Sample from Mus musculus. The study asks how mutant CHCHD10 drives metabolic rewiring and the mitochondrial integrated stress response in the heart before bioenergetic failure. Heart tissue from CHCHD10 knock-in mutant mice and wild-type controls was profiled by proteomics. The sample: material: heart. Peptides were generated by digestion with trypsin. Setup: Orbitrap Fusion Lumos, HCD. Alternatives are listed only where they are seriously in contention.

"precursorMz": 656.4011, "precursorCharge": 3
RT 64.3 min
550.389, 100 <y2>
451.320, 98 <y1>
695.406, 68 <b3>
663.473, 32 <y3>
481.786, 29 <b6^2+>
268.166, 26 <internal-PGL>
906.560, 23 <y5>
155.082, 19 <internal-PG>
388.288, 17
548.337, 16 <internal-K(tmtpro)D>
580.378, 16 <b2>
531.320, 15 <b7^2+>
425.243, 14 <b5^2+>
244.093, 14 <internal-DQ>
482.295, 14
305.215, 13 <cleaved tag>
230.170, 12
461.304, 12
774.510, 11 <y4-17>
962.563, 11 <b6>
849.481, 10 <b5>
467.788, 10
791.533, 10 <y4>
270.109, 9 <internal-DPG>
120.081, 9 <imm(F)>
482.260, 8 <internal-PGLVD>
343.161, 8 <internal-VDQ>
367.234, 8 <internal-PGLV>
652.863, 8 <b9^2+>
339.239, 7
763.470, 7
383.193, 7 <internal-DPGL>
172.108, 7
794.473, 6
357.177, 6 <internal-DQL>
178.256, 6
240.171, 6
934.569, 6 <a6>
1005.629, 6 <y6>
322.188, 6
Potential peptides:
1. FK(tmtpro)DPGLVDQLVK(tmtpro) 0.99
Elemental formula: C79[13C]14H153N17[15N]4O24; Precursor mass error: +3.4 ppm; Matched intensity: 85%; Bond coverage: 9 of 11; From protein: Serine--tRNA ligase, cytoplasmic (Sars1, P26638); Protein positions: 27-38; Taxon: Mus musculus